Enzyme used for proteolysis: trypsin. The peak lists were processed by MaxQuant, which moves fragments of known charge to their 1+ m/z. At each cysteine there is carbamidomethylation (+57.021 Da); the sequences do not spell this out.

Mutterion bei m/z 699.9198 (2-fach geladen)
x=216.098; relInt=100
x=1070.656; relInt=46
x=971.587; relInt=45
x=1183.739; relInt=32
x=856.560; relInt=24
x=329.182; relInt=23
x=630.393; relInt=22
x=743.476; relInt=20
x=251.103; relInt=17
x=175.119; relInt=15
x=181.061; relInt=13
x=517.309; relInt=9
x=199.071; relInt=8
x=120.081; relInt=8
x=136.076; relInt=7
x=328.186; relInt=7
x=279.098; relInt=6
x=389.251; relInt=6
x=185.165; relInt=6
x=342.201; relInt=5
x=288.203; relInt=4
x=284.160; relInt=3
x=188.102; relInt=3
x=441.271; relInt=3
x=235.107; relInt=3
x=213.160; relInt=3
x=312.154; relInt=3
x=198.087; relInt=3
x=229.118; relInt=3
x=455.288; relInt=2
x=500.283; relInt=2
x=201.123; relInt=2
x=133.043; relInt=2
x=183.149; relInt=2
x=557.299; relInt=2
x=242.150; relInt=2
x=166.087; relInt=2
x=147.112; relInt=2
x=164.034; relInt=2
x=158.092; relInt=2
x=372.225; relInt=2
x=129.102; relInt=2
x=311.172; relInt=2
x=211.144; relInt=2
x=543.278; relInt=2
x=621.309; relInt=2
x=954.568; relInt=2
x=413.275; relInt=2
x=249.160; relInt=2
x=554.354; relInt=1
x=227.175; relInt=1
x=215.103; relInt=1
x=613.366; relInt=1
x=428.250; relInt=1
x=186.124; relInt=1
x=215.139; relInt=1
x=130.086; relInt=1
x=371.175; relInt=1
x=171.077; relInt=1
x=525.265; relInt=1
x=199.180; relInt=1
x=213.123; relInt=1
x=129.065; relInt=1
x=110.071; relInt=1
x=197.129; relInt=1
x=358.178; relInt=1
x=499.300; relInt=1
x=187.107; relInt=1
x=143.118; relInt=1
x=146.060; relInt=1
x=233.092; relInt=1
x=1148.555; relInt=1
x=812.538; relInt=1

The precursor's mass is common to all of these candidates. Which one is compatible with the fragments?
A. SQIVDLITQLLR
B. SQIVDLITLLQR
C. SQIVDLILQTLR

SQIVDLILQTLR, choice C.

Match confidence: very strong, 99%
Identified fragments: {"y1-NH3": 158.092, "y1": 175.119, "int. IV-CO": 185.165, "int. VD-CO": 187.107, "a2": 188.102, "int. TL-H2O": 197.129, "b2-H2O": 198.087, "b2-NH3": 199.071, "int. LI-CO": 199.180, "int. DL-CO": 201.123, "int. IV": 213.160, "int. VD": 215.103, "int. TL": 215.139, "b2": 216.098, "int. LI": 227.175, "int. DL": 229.118, "int. QI": 242.150, "y2": 288.203, "b3-H2O": 311.172, "b3-NH3": 312.154, "int. IVD": 328.186, "b3": 329.182, "int. DLI": 342.201, "y3-NH3": 372.225, "y3": 389.251, "b4": 428.250, "int. IVDL": 441.271, "int. DLIL": 455.288, "y4-H2O": 499.300, "y4-NH3": 500.283, "y4": 517.309, "b5-H2O": 525.265, "b5": 543.278, "y5-NH3": 613.366, "y5": 630.393, "y6": 743.476, "y7": 856.560, "y8-NH3": 954.568, "y8": 971.587, "y9": 1070.656, "y10": 1183.739}